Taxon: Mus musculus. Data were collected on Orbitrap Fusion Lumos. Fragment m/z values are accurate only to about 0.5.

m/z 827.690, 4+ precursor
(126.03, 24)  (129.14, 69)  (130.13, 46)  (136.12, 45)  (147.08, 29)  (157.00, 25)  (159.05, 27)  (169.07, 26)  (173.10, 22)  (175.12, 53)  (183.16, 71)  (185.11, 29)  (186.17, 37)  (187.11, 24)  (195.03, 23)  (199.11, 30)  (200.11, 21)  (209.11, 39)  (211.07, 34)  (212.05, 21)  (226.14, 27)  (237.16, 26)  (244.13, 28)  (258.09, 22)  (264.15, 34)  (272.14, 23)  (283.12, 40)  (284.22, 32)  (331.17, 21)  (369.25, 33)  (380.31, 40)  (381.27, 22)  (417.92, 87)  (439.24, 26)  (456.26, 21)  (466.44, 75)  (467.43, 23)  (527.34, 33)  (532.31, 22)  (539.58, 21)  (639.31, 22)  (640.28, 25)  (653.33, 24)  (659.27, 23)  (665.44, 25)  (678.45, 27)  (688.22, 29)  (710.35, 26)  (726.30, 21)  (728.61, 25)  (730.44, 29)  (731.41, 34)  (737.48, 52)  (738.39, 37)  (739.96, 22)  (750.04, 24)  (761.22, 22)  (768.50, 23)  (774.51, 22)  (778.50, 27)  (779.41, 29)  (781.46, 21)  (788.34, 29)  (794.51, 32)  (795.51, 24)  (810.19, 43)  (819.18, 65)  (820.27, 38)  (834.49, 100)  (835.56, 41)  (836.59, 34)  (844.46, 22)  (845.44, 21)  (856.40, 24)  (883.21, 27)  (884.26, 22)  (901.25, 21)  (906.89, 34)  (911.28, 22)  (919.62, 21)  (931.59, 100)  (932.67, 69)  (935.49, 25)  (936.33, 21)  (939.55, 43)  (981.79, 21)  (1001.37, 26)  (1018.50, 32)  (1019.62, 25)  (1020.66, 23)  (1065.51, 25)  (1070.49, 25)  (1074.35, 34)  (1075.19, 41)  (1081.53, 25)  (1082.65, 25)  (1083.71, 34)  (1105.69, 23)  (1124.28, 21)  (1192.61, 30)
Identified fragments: y8 at 834.49 | y9 at 931.59 | y8++ at 417.92 | y9++ at 466.44 | a2 at 183.16 | y9 13C at 932.67 | y16++ at 819.18 | y1 at 175.12 | y7 at 737.48 | y27+++ at 939.55 | y8 13C at 835.56 | b2 at 211.07 | y26+++ or y27-H3PO4+++ at 906.89 | y5 at 527.34 | y10 at 1018.50 | y12 at 1192.61 | y4-NH3 at 439.24 | y13++ at 665.44 | y10 13C at 1019.62 | y6 at 640.28 | y11 at 1105.69 | y4 at 456.26
Best match: LPPGKPGVGDVSRPFS[Phospho]PPIHSSSPPPIAPLAR, 80%; or LPPGKPGVGDVS[Phospho]RPFSPPIHSSSPPPIAPLAR, 20%
Protein's organism: Mus musculus; Neutral mass: 3306.731 Da